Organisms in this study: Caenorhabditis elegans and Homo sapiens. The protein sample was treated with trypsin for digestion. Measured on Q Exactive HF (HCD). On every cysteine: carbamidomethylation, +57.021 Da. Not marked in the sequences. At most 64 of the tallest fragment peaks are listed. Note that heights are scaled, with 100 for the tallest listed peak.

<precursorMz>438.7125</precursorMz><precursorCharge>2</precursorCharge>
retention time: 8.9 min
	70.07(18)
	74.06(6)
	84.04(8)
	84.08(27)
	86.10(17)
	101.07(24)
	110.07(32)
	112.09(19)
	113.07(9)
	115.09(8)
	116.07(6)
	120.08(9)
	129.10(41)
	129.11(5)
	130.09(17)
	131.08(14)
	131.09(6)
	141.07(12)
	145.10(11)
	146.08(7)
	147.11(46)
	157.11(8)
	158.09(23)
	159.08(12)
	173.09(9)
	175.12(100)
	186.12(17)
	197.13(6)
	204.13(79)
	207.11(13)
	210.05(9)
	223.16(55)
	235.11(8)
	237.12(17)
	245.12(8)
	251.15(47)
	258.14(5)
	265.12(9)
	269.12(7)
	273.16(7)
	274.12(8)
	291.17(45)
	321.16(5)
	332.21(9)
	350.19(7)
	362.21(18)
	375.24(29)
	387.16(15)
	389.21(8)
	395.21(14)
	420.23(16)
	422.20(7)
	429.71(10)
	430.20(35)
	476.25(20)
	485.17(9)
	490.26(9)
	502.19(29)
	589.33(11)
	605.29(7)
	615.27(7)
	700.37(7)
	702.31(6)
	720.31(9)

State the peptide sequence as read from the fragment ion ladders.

The neutral mass of the precursor (m/z 438.7125, 2+) is 875.410 Da.

y series, read from the C-terminus, starting from water plus a proton (19.018):
y1 175.12: +156.10 = R
y3 375.24: +200.12 = a gap that may be L/I + S, or T + V (this step gives no order)
y4 490.26: +115.02 = D
y5 605.29: +115.03 = D
y6 720.31: +115.02 = D
Interval from the last y ion to the full peptide (MH+): 156.11 = R

The b series is read from the N-terminus and starts from a proton (1.007):
b ion 387.16: +386.15 = residues left unassigned
b ion 502.19: +115.03 = D
b ion 615.27: +113.08 = L/I
b ion 702.31: +87.04 = S
MH+ less water exceeds the last b ion by 156.10, corresponding to R

Matched to RDDDLSR, 875.410 Da calc. Note that the steps do not separate L from I.

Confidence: 99%
Fragment assignments: 175.12: y1, 375.24: y3, 490.26: y4, 605.29: y5, 720.31: y6, 387.16: b3, 502.19: b4, 615.27: b5, 702.31: b6, 157.11: y1-H2O, 158.09: y1-NH3, 245.12: y2-NH3, 237.12: y4-NH3++, 485.17: b4-NH3, 129.11: a1, 429.71: precursor-H2O++, 430.20: precursor-NH3++, 86.10: L/I immonium, 112.09: R-NH3 immonium